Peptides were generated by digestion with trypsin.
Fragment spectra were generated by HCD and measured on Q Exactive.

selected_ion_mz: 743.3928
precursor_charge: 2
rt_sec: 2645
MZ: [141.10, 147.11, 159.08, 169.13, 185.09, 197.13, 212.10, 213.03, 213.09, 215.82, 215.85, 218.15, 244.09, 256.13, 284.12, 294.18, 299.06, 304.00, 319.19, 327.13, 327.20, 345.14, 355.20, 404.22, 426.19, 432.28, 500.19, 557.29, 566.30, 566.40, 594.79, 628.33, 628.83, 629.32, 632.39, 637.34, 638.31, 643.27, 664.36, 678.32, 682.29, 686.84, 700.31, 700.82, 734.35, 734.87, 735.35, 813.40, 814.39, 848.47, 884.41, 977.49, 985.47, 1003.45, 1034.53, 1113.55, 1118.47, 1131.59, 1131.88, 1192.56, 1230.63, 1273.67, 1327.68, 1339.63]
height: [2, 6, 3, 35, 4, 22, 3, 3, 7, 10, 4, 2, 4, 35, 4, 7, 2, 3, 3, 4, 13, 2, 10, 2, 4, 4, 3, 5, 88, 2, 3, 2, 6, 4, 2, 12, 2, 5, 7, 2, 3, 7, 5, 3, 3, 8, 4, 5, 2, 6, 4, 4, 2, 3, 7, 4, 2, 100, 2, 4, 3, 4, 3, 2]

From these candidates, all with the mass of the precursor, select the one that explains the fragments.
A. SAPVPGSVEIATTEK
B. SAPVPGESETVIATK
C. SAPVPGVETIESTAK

Best fit: B

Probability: 99%
Fragment assignments:
mz,ion
147.11,y1
159.08,b2
169.13,int PV-28
197.13,int PV
256.13,b3
294.18,int PVP
319.19,y3
327.20,a4
355.20,b4
432.28,y4
557.29,y11-18^2
566.30,y11^2
632.39,y6
638.31,b7
664.36,y13^2
734.87,precursor-17^2
848.47,y8
1034.53,y10
1131.59,y11